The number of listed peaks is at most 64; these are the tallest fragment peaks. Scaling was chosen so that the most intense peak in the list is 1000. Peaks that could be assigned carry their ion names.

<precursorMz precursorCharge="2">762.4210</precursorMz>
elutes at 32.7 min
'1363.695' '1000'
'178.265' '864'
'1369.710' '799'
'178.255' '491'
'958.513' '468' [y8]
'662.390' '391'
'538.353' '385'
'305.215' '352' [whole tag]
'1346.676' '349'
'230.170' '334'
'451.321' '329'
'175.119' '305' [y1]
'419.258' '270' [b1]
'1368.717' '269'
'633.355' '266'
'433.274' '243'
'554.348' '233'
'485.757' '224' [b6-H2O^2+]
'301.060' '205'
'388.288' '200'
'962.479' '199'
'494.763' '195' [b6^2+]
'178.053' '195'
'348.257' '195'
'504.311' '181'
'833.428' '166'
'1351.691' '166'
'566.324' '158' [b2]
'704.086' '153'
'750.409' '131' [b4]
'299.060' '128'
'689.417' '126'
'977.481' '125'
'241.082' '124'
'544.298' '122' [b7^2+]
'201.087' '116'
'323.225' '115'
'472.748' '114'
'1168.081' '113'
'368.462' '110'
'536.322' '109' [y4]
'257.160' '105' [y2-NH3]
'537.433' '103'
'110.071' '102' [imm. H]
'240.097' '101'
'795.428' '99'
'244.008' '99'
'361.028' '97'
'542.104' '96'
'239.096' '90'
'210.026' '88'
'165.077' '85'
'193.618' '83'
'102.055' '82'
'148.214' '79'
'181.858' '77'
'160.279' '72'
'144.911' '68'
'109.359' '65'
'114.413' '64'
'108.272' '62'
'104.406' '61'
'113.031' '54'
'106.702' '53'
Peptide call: [TMTpro]-NFPSHTVYVR
Certainty: high
Error: +3.8 ppm | Share of listed intensity explained: 20% | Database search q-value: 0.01 | Protein match: Titin (Ttn, A2ASS6) | Protein positions: 28269-28278 | Taxon: Mus musculus

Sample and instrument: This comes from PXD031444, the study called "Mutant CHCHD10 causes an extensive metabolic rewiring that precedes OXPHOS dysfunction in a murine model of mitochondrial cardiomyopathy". Species of origin: Mus musculus. Sample conditions: material: heart. The digestion used trypsin. The peptide ions were fragmented by HCD; the mass spectrometer was Orbitrap Fusion Lumos.